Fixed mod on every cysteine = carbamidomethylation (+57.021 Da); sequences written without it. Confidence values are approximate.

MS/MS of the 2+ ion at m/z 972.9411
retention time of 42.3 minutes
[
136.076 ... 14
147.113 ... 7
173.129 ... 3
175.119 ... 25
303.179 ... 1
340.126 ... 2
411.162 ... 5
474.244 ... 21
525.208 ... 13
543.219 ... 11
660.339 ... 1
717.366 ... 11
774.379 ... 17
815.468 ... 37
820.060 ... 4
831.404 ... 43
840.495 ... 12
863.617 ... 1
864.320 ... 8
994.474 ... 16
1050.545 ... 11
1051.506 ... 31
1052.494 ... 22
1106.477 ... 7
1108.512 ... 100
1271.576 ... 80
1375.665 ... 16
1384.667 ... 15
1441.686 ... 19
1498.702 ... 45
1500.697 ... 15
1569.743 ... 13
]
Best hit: SGSGSAGGLYGGYGGGSVGNQR
Est. probability: 99%
Monoisotopic mass: 1943.8722 Da
Stretches of unproven order: S1-S5, S17-V18, G19-N20
Peak annotations: 136.076 [imm. Y] | 175.119 [y1] | 303.179 [y2] | 474.244 [y4] | 543.219 [b8-H2O] | 660.339 [y6] | 717.366 [y7] | 774.379 [y8] | 831.404 [y9] | 994.474 [y10] | 1051.506 [y11] | 1108.512 [y12] | 1271.576 [y13] | 1384.667 [y14] | 1441.686 [y15] | 1498.702 [y16] | 1569.743 [y17]

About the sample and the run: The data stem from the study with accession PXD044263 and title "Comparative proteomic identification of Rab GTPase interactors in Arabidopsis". The sample originates from Arabidopsis thaliana. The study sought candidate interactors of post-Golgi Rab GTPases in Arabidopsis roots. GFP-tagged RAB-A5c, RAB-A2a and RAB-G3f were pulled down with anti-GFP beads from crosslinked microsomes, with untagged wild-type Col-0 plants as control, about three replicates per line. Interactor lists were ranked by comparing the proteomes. The sample: strain: Col-0; material: roots; treatment: naphthyl acetic acid; dose: 5 µM; time: 3 days after treatment (17 days growth); medium: 0.3x Murashige and Skoog, 1% sucrose, liquid; extract: anti-GFP co-immunoprecipitation of crosslinked microsomes. Proteins were proteolysed with trypsin. Recorded on Q Exactive.